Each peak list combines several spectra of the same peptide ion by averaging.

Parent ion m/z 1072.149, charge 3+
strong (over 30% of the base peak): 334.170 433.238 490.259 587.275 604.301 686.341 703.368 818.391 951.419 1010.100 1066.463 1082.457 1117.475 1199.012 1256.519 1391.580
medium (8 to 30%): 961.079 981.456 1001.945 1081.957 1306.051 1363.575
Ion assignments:
* 951.419 = y16++
* 1001.945 = y17++
* 1081.957 = y18++
* 1117.475 = y19++
* 1199.012 = y20++
* 1256.519 = y21++
* 1306.051 = y22++
* 1391.580 = y24++
* 961.079 = y25+++
* 1010.100 = y26+++
* 334.170 = b3
* 433.238 = b4
* 490.259 = b5
* 604.301 = b6
* 703.368 = b7
* 818.391 = b8
* 981.456 = b9
* 1363.575 = b24++
* 587.275 = b6-NH3
* 686.341 = b7-NH3
* 1066.463 = p-NH3+++
* 1082.457 = y18++ isotope
What it could be:
1. SVFVGNVDYAC(+57.02)TPEEVQQHFNSC(+57.02)GTVNR - good, 90%
Calculated monoisotopic mass: 3213.4244 Da
Order not shown by the fragments: S1-V2, P13-G24, T25-R28

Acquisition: The sample material stems from Zea mays. Fragmentation | CID.